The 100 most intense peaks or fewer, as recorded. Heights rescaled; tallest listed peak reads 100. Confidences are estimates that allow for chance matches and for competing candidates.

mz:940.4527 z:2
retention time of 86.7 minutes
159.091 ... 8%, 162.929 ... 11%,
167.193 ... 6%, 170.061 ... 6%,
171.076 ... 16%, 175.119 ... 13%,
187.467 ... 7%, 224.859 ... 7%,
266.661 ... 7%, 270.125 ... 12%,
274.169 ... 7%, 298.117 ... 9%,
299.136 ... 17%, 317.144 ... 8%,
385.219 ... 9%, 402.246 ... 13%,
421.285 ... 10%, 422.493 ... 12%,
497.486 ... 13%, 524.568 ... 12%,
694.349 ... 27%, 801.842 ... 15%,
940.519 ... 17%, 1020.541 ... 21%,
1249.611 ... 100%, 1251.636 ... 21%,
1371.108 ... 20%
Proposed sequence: STQWQGGDVNLYENLR
Confidence: fairly confident, 90%
Mods: none
Precursor mass error: +2.6 ppm
Explained intensity: 55%
Measured neutral mass: 1878.891 Da
Cleavage: one end was not made by the enzyme
Matched peaks:
- y1, 175.119
- y3, 402.246
- y5, 694.349
- y8, 1020.541
- y11, 1249.611
- b3, 317.144
- y3-NH3, 385.219
- b2-H2O, 171.076
- b3-H2O, 299.136
- W immonium, 159.091

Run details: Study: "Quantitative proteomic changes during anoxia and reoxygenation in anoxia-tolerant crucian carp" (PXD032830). Recorded for this sample: organism: Carassius carassius. For digestion, trypsin was used. Run on Q Exactive.